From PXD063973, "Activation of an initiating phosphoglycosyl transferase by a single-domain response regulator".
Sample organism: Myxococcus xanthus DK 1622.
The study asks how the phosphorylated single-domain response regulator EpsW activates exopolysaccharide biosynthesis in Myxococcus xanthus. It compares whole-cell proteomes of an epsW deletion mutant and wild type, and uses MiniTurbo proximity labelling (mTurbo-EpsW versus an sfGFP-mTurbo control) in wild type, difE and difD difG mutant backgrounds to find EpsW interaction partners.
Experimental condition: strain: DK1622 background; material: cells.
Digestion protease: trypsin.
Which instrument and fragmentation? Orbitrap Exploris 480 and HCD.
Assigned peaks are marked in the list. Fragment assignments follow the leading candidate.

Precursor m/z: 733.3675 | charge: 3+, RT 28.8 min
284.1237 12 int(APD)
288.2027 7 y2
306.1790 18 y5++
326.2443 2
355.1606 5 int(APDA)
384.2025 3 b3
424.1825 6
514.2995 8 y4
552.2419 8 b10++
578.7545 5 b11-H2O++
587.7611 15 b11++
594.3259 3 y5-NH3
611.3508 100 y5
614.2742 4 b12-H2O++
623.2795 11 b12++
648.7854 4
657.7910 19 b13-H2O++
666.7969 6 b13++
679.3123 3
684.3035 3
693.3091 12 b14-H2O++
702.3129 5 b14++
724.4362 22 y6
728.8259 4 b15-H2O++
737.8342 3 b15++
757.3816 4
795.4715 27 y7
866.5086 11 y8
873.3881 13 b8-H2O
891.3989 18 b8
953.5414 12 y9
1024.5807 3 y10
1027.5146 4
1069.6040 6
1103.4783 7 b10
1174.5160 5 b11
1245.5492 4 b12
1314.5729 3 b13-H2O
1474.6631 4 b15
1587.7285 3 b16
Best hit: FVHFDSSAPDAASAALPPELR
Confidence: confident, 99%
Modified residues: none
Matched intensity: 92%
Bond coverage: 11 of 20
Protein match: Lipoprotein (MXAN_4900, Q1D2R6)
Location: 249-269
Organism: Myxococcus xanthus
Stretches of unproven order: F1-H3, F4-A8, P9-D10, P18-E19, L20-R21